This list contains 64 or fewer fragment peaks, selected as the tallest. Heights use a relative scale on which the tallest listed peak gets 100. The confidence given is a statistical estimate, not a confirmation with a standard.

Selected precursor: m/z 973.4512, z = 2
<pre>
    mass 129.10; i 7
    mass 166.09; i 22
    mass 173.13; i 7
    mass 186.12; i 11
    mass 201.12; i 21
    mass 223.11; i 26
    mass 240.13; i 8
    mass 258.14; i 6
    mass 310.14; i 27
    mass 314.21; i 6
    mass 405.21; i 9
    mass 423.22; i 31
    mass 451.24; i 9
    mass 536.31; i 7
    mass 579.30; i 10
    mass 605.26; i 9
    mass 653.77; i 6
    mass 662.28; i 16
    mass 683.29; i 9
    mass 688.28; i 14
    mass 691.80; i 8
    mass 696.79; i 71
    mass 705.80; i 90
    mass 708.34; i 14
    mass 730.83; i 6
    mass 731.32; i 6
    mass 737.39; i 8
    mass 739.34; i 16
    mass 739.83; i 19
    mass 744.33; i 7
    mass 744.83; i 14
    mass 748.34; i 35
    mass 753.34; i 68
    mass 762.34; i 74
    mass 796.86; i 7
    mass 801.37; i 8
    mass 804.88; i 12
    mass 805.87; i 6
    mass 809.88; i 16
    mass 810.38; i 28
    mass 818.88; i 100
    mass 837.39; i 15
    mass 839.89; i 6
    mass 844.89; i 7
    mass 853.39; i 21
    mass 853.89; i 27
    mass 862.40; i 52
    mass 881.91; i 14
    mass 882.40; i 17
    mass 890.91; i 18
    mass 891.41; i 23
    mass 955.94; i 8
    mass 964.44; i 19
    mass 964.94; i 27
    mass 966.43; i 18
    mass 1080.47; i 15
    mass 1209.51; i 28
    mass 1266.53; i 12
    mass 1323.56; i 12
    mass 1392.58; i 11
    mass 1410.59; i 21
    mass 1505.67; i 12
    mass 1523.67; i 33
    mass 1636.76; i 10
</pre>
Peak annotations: 166.09 y1, 223.11 y2, 310.14 y3, 423.22 y4, 536.31 y5, 737.39 y8, 186.12 b2, 451.24 b4, 579.30 b5, 708.34 b6, 837.39 b7, 966.43 b8, 1080.47 b9, 1209.51 b10, 605.26 b10^2, 1266.53 b11, 1323.56 b12, 662.28 b12^2, 1410.59 b13, 705.80 b13^2, 1523.67 b14, 762.34 b14^2, 1636.76 b15, 818.88 b15^2, 862.40 b16^2, 890.91 b17^2, 405.21 y4-H2O, 653.77 b12-NH3^2, 1392.58 b13-H2O, 696.79 b13-H2O^2, 1505.67 b14-H2O, 753.34 b14-H2O^2, 809.88 b15-H2O^2, 810.38 b15-NH3^2, 853.39 b16-H2O^2, 853.89 b16-NH3^2, 881.91 b17-H2O^2, 882.40 b17-NH3^2, 964.44 precursor-H2O^2, 964.94 precursor-NH3^2, 173.13 SI-CO internal, 201.12 SI internal, 240.13 GSI-H2O internal, 258.14 GSI internal, 314.21 SIL internal, 891.41 b17^2 M+1
Best hit: GKHQQEEENEGGSILSGF, near certain
PTMs: none
Precursor error: +3.3 ppm
Share of listed intensity explained: 85%
Bond coverage: 15 of 17
Measured neutral mass: 1944.888 Da
Order not shown by the fragments: G1-K2, H3-Q4

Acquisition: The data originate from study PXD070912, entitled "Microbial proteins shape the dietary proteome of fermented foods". Conditions of this sample: material: tempeh; extract: SDS lysate, S-Trap tryptic peptides. The proteins had been digested by trypsin. Data were collected with HCD fragmentation on Orbitrap Exploris 480.